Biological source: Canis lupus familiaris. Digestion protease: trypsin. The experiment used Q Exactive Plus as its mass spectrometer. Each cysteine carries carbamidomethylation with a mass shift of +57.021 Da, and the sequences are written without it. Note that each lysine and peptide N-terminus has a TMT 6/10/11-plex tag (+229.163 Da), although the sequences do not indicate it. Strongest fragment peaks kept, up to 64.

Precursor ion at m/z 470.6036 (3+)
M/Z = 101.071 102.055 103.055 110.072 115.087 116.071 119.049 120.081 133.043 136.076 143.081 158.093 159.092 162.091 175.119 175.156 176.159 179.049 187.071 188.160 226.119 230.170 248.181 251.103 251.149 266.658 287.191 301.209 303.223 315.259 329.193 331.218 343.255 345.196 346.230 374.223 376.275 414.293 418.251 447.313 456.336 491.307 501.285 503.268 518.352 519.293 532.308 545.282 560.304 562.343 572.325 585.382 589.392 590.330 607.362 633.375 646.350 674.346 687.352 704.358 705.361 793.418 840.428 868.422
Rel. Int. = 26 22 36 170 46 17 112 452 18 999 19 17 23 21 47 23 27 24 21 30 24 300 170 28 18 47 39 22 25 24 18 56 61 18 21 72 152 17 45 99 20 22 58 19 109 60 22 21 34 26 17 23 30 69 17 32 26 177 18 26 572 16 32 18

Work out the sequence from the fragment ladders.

With a charge of 3+, the precursor at m/z 470.6036 amounts to 1408.789 Da as a neutral molecule.

y ladder (C-terminus first), start = water + proton (19.018):
y1 376.275: +357.257 = K(+229.16)
y2 447.313: +71.038 = A
y3 518.352: +71.039 = A
y4 589.392: +71.040 = A
The whole peptide (MH+) lies 820.40 above the last y ion, matching an unread stretch

b series from the N-terminal end, starting value H+ (1.007):
b1 287.191: +286.184 = G with the terminal +229.16
b2 374.223: +87.032 = S
b3 560.304: +186.081 = W
b4 674.346: +114.042 = N

Joining the ladders at b 674.346 and y 589.392: 147.07 = F

We match the spectrum to GSWNFAAAK, calculated mass 1408.787 Da.

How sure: 0.99
Labelled peaks:
120.08  immonium F
159.09  immonium W
230.17  tag ion
287.19  b_1
346.23  a_2
374.22  b_2
376.28  y_1
447.31  y_2
518.35  y_3
532.31  a_3
560.30  b_3
589.39  y_4
646.35  a_4
674.35  b_4